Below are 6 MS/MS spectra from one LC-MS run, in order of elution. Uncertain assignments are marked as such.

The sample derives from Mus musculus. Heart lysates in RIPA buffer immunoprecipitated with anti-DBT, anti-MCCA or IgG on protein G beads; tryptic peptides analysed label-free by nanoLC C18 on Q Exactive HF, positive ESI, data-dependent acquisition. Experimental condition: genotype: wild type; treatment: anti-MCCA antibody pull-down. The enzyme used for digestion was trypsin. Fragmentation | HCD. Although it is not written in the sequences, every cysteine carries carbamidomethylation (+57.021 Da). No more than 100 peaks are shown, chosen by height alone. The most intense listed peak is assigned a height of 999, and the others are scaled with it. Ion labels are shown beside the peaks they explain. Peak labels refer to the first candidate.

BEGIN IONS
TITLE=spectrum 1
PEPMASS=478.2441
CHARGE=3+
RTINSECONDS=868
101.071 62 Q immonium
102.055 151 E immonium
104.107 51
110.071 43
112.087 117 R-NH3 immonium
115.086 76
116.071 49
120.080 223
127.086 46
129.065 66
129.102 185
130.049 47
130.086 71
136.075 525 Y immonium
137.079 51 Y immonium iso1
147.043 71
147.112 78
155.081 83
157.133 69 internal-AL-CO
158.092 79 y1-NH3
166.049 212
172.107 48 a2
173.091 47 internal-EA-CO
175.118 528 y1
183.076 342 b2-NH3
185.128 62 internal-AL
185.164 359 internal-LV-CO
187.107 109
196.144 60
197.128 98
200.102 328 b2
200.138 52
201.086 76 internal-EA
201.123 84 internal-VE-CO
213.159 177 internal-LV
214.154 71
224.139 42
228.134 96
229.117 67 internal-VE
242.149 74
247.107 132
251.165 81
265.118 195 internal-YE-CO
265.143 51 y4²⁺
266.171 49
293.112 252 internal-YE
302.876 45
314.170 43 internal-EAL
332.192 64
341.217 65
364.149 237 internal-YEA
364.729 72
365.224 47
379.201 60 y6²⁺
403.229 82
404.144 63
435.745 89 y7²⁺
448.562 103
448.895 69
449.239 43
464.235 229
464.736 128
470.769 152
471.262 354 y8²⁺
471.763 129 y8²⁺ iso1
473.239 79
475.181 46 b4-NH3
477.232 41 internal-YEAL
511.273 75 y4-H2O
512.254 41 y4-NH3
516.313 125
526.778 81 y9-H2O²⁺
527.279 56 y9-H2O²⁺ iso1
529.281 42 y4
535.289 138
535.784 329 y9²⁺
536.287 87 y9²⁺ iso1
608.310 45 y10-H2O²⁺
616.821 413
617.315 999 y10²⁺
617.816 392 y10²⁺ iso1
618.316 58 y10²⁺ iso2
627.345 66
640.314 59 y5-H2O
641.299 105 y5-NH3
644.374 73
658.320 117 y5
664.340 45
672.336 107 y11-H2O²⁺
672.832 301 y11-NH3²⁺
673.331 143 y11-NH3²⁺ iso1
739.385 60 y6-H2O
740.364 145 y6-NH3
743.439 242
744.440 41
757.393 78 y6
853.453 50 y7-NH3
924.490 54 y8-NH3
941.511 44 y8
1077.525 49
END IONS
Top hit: AQYEALVETN[-17.0265]RR (leaning)
Neutral mass: 1431.710 Da

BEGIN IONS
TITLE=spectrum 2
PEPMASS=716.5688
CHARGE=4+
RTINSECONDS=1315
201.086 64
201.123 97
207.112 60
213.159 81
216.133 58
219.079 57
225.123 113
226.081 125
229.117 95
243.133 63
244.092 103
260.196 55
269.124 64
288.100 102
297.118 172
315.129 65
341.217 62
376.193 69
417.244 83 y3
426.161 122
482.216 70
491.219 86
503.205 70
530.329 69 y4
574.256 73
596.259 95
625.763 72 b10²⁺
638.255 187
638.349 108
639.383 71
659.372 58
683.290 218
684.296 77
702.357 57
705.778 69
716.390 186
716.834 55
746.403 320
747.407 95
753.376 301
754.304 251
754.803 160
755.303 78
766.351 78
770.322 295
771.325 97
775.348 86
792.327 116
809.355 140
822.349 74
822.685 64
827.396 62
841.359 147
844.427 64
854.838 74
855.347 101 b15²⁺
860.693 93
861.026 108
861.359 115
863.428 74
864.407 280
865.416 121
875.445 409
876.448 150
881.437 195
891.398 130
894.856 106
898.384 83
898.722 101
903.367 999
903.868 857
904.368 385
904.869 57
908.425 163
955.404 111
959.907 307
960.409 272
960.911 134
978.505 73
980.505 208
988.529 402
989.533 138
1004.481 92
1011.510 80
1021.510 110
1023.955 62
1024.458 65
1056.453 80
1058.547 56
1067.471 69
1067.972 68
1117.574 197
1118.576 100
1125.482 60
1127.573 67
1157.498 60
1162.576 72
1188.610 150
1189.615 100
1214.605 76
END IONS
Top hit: DSM[+15.9949]TLCWSRPETDGGSDISGYIIER at M+2 (tentative) or DSMTLCW[+15.9949]SRPETDGGSDISGYIIER at M+2 (doubtful)
The site of the modification is ambiguous.
Neutral mass: 2862.246 Da (M+2 peak)

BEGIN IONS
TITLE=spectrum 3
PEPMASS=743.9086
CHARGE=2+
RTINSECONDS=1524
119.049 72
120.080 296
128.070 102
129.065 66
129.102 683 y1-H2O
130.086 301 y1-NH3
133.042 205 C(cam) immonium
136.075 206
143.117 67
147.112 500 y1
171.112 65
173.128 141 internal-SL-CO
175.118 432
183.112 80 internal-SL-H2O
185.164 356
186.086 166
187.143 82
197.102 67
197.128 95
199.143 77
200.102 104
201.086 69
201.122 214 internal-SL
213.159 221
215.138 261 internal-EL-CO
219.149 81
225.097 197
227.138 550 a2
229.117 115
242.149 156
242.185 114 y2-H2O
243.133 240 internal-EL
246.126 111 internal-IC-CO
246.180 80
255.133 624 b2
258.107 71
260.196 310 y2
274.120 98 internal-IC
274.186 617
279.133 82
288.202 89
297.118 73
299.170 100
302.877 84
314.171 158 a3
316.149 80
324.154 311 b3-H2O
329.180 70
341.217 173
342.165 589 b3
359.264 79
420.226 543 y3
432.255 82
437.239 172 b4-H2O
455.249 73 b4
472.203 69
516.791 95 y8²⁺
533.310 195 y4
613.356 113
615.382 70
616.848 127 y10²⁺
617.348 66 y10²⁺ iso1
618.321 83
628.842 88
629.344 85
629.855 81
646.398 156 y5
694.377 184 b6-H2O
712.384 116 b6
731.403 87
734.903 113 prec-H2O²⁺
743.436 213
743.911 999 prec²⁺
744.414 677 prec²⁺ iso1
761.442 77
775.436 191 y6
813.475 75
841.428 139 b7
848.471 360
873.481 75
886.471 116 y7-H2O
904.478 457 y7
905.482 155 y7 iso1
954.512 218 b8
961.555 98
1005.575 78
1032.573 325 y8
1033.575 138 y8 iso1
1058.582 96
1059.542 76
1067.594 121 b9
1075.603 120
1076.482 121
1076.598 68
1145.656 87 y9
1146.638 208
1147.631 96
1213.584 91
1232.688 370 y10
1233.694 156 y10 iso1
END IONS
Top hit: [+26.0157]-VESLKEELICLK (tentative) or [+26.0157]-VESLKEELLCLK (tentative)
Mass alone cannot separate the I and L versions.
Neutral mass: 1485.803 Da

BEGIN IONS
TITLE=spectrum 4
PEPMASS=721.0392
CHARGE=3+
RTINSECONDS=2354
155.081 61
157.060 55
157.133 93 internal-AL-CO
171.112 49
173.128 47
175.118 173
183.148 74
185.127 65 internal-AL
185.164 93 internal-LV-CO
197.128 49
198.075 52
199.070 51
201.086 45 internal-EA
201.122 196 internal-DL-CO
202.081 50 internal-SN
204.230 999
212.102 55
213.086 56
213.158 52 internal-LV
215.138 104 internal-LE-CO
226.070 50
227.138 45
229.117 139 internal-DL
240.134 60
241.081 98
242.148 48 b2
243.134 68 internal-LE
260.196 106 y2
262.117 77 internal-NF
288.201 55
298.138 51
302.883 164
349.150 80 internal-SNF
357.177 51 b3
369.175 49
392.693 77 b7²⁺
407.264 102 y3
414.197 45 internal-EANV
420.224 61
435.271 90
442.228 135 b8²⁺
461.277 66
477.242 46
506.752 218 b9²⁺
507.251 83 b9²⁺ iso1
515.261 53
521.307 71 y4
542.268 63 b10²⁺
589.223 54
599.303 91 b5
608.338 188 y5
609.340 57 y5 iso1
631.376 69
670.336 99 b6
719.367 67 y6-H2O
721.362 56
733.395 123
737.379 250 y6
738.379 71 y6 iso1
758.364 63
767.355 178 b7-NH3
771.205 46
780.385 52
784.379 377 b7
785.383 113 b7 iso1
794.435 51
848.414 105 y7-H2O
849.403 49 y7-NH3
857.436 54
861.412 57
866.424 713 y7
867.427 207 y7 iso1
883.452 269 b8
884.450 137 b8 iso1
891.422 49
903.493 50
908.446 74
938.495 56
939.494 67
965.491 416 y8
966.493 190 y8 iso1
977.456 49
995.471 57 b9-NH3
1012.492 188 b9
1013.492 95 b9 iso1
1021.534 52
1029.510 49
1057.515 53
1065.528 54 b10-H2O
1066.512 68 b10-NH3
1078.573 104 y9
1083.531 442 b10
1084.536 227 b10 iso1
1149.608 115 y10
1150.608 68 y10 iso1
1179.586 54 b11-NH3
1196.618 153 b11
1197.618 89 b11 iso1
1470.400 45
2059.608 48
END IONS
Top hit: [+26.0157]-KSDLEANVEALVEESNFLK (fairly confident)
PTMs: an acetaldehyde adduct on the N-terminus | Monoisotopic mass: 2160.0950 Da | Share of listed intensity explained: 66% | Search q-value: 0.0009 | Neutral mass: 2160.096 Da

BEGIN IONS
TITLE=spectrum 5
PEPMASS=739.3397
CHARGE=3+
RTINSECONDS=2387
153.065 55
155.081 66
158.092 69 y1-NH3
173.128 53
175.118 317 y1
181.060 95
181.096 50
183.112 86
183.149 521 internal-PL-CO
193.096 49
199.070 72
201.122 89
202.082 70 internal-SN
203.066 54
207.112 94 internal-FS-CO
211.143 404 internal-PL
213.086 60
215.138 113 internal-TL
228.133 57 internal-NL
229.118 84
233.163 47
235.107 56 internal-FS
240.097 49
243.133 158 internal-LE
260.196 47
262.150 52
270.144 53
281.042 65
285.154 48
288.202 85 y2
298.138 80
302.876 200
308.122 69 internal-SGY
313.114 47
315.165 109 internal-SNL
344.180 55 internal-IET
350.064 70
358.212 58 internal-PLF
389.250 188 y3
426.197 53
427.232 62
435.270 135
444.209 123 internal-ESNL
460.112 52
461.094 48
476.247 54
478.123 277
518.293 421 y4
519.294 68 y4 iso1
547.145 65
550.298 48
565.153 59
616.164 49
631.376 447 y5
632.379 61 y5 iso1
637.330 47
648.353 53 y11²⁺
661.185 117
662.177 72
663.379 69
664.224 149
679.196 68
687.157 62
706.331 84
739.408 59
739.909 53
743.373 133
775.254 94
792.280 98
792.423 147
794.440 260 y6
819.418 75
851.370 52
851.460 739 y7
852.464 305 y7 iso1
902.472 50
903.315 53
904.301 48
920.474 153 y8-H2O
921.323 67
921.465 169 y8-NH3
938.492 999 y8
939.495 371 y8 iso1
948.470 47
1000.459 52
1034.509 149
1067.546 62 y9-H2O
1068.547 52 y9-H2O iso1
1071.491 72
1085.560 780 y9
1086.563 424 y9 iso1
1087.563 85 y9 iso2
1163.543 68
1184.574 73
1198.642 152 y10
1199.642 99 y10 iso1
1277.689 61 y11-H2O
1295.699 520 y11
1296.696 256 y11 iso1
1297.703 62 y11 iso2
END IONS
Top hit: [+27.9949]-CCESNLEPLFSGYIETLR (tentative) or CCES[+27.9949]NLEPLFSGYIETLR (doubtful)
The site of the modification is ambiguous.
Neutral mass: 2214.997 Da

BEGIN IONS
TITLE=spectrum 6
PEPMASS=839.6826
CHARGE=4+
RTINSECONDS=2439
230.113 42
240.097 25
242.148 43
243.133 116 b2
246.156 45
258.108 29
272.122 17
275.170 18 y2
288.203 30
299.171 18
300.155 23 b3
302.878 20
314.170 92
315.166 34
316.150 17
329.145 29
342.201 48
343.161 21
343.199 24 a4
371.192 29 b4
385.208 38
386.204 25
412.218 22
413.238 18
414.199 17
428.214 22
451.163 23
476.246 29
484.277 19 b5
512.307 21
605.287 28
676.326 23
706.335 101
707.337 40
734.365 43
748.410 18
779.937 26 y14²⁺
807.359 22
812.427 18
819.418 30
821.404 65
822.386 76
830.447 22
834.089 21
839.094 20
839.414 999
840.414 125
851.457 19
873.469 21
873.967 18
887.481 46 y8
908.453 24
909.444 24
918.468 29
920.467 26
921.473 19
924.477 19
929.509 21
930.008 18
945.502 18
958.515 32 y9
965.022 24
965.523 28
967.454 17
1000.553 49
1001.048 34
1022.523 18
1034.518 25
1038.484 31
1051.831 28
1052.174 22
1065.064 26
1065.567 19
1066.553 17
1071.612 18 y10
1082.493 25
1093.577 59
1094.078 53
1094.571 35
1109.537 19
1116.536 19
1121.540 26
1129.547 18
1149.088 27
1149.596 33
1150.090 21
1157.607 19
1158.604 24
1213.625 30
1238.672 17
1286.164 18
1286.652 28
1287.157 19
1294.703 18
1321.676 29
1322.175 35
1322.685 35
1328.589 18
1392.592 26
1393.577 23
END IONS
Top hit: LEGAIAQAEQQGEAALTDAKCKLAGLEEALQK at M+1 (leaning)
Neutral mass: 3354.701 Da (M+1 peak)